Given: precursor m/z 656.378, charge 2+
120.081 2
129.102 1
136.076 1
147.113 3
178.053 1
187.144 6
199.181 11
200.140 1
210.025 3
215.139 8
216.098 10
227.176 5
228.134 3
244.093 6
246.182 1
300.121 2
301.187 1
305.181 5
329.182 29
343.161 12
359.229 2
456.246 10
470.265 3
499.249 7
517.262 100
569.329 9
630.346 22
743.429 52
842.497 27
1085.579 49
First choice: LIDQVLIPDSAK
Probability correct: 99%
PTMs: none
Calculated mass: 1310.7446 Da
Bonds covered: 7 of 11
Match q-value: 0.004
Protein match: Periostin (POSTN, Q15063)
Residues: 360-371
Cleavage: one end was not made by the enzyme
Assigned peaks:
517.262,y5
743.429,y7
1085.579,y10
842.497,y8
630.346,y6
343.161,internal-DQV
199.181,a2
456.246,internal-IDQV
216.098,internal-DQ-CO
569.329,b5
499.249,y5-H2O
244.093,internal-DQ
227.176,b2
305.181,y3
470.265,b4
228.134,internal-QV
147.113,y1
300.121,internal-PDS
129.102,y1-H2O
200.140,y2-H2O

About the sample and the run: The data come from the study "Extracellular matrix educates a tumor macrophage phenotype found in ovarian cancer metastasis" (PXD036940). Sample: Homo sapiens. Peptides were generated by digestion with trypsin. Acquisition was done on Q Exactive.